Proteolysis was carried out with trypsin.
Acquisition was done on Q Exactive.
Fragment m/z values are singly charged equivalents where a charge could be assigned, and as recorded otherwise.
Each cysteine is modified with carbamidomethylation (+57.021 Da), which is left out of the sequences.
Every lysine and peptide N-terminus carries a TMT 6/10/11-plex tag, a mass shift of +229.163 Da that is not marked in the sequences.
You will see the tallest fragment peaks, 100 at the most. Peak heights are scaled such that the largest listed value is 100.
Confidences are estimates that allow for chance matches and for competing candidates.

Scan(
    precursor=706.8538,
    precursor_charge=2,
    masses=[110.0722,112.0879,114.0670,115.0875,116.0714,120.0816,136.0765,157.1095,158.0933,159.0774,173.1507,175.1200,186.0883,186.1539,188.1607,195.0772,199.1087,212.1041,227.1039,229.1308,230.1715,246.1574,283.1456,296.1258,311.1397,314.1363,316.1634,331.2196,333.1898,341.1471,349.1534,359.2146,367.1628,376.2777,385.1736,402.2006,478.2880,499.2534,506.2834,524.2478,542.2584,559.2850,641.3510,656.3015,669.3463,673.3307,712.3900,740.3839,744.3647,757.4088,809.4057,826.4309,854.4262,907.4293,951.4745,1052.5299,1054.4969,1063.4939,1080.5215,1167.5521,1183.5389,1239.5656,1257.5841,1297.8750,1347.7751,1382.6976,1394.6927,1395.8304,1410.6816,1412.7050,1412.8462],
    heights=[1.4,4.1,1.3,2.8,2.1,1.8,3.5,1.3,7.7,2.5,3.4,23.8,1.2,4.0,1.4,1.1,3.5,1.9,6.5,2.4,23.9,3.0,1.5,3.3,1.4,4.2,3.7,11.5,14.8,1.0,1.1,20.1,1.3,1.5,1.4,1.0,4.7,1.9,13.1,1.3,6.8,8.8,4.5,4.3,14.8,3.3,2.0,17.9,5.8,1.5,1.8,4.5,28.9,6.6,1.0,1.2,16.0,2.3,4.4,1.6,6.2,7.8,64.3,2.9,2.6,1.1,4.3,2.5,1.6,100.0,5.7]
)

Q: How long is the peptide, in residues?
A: 10 residues long.

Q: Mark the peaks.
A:
175.1200  y1
246.1574  y2
333.1898  y3
559.2850  y5
673.3307  y6
744.3647  y7
907.4293  y8
1054.4969  y9
359.2146  b1
506.2834  b2
669.3463  b3
740.3839  b4
854.4262  b5
951.4745  b6
1080.5215  b7
1167.5521  b8
157.1095  y1-18
158.0933  y1-17
229.1308  y2-17
316.1634  y3-17
542.2584  y5-17
656.3015  y6-17
1063.4939  b7-17
331.2196  a1
478.2880  a2
641.3510  a3
712.3900  a4
826.4309  a5
1052.5299  a7
1412.7050  prec
159.0774  int. SA
186.0883  int. AN
199.1087  int. PE-28
212.1041  int. NP
227.1039  int. PE
283.1456  int. FY-28
296.1258  int. PES-18
311.1397  int. FY
314.1363  int. PES
341.1471  int. NPE
349.1534  int. YAN
385.1736  int. PESA
112.0879  imm. R-17
120.0816  imm. F
136.0765  imm. Y
230.1715  whole tag

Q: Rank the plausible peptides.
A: EFYANPESAR, 99%

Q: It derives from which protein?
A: CDP-glucose 4,6-dehydratase (rfbG, Q0K7P9), residues 335 to 344.

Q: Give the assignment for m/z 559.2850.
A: The ion y5 accounts for m/z 559.2850: the last 5 residues (PESAR), charge 1+.

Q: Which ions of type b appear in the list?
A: b1, b2, b3, b4, b5, b6, b7 and b8.